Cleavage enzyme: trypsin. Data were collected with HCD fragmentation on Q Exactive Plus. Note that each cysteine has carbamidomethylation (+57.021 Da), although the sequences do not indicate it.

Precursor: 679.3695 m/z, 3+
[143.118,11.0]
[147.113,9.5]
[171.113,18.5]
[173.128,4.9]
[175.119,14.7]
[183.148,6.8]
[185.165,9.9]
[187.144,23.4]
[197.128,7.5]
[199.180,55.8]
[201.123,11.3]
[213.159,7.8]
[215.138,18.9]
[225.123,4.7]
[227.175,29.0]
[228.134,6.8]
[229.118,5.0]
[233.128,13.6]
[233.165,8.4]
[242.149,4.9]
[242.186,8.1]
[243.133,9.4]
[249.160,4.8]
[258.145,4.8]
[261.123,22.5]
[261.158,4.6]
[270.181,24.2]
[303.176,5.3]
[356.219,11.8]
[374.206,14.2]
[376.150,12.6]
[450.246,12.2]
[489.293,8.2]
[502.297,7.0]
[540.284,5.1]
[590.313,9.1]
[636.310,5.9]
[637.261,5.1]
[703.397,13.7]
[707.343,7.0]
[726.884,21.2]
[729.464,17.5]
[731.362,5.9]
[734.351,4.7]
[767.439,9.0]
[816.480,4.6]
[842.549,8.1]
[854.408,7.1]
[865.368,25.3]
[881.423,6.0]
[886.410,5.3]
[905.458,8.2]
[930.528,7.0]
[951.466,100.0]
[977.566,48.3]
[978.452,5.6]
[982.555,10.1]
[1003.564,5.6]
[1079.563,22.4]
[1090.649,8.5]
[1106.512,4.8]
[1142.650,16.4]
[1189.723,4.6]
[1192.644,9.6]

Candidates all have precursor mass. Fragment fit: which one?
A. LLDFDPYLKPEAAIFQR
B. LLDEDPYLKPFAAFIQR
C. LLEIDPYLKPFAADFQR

Candidate C.

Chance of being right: 99%
Labelled peaks: 951.466 (y8), 199.180 (a2), 227.175 (b2), 1079.563 (y9), 726.884 (y12 2+), 175.119 (y1), 374.206 (internal PYL), 376.150 (internal DPY), 450.246 (y3), 356.219 (b3), 1192.644 (y10), 905.458 (y15 2+), 854.408 (y7), 707.343 (y6), 502.297 (internal PYLK), 636.310 (y5), 303.176 (y2), 540.284 (y9 2+)